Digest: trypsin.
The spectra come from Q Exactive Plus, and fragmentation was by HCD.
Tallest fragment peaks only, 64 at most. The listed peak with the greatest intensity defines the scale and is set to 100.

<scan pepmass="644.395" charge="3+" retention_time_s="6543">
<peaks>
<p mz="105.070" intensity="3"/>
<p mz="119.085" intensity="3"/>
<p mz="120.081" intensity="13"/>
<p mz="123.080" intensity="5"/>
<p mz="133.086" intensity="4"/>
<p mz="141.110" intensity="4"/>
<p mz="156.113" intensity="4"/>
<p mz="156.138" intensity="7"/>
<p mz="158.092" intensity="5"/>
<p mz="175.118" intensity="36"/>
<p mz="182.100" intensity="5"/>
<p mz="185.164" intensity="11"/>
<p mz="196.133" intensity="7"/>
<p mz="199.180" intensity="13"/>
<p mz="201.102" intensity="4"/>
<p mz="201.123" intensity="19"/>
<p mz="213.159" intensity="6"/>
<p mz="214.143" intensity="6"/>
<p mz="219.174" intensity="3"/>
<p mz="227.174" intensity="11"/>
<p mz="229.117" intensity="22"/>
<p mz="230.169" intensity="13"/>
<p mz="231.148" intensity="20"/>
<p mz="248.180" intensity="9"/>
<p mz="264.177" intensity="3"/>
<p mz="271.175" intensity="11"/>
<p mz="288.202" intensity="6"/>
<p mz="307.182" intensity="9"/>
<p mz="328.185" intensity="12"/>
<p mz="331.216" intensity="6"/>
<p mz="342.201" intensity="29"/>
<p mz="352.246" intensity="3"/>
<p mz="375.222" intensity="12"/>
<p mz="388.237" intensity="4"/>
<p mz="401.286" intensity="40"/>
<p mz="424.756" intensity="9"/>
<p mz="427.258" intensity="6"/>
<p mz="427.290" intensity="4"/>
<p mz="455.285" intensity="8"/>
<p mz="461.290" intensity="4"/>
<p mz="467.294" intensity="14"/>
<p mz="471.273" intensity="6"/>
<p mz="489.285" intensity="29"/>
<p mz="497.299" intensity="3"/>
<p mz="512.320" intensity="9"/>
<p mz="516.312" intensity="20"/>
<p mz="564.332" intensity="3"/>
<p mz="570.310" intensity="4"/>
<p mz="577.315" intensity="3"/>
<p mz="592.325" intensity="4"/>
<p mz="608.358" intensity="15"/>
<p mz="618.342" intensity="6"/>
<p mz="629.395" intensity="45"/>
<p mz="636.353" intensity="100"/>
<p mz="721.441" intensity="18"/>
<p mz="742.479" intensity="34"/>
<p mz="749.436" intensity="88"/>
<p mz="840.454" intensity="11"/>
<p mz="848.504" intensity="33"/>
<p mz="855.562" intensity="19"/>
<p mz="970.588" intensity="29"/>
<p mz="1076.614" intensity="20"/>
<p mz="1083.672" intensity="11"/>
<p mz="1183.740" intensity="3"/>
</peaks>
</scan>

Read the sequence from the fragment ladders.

For precursor m/z 644.395 and charge 3+: neutral mass 1930.163 Da.

Starting from water plus a proton (19.018), the y series reads from the C-terminus:
y1 175.118: +156.100 = R
y2 288.202: +113.084 = L/I
y3 401.286: +113.084 = L/I
y4 516.312: +115.026 = D
y5 629.395: +113.083 = L/I
y6 742.479: +113.084 = L/I
y7 855.562: +113.083 = L/I
y8 970.588: +115.026 = D
y9 1083.672: +113.084 = L/I
Mass difference, last y ion to MH+: 847.50 = an unassigned stretch

b series read N-terminus first; origin at a proton (1.007):
b1 331.216: +330.209 = T with the terminal +229.16
b2 388.237: +57.021 = G
b3 489.285: +101.048 = T
b4 636.353: +147.068 = F
b5 749.436: +113.083 = L/I
b6 848.504: +99.068 = V
b8 1076.614: +228.110 = maybe D + L/I, or E + V, or M + P; order not shown

So the match is [+229.1629]-TGTFIVIDILIDIIR, and its mass works out to 1930.171 Da. The ladders do not distinguish L from I.

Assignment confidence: 99%
Explained peaks: 120.081 -> imm. F | 158.092 -> y1-NH3 | 175.118 -> y1 | 185.164 -> internal IV-CO | 199.180 -> internal IL-CO | 201.123 -> internal ID-CO | 213.159 -> internal IV | 227.174 -> internal IL | 229.117 -> internal ID | 230.169 -> tag ion | 271.175 -> y2-NH3 | 288.202 -> y2 | 328.185 -> internal VID | 331.216 -> b1 | 342.201 -> internal IDI | 388.237 -> b2 | 401.286 -> y3 | 455.285 -> internal IDIL | 461.290 -> a3 | 471.273 -> b3-H2O | 489.285 -> b3 | 516.312 -> y4 | 608.358 -> a4 | 618.342 -> b4-H2O | 629.395 -> y5 | 636.353 -> b4 | 721.441 -> a5 | 742.479 -> y6 | 749.436 -> b5 | 848.504 -> b6 | 855.562 -> y7 | 970.588 -> y8 | 1076.614 -> b8 | 1083.672 -> y9